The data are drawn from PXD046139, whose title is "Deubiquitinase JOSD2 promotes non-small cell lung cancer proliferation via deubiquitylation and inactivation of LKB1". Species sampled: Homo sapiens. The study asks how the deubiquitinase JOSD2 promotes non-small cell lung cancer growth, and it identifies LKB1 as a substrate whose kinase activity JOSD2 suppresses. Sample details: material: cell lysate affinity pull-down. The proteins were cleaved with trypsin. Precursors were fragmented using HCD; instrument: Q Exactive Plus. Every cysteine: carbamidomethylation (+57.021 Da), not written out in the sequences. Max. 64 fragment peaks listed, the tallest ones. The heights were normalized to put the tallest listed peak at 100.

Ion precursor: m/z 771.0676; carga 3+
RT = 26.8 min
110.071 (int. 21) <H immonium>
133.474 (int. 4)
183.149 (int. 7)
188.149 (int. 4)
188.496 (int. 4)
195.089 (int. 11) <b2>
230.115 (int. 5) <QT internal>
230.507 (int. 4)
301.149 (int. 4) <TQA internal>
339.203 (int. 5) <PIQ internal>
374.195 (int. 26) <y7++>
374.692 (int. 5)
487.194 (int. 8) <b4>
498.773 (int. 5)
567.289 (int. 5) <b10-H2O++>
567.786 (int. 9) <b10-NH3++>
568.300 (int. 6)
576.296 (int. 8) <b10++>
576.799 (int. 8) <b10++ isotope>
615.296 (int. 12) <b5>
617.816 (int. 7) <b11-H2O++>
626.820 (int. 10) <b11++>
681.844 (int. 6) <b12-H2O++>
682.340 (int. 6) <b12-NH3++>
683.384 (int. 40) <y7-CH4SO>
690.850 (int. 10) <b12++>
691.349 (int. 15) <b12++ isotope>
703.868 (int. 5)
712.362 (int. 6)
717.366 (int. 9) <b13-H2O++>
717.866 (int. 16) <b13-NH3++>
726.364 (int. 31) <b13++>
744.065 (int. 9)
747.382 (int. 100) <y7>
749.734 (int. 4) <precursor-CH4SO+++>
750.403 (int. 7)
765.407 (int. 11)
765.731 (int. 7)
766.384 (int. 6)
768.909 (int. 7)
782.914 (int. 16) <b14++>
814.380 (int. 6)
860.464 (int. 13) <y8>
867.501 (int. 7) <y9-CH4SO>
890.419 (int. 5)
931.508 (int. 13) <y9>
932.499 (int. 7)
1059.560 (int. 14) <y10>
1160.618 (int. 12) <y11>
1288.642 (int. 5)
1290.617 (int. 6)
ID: HGYEKPTPIQTQAIPAIM[Oxidation]SGR, 90%
PTMs: oxidation on M18
Elemental formula: C101H163N29O31S
Error: +0.8 ppm
Cleavages seen: 8 of 20
Source protein: Probable ATP-dependent RNA helicase DDX46 (DDX46, Q7L014)
Taxon: Homo sapiens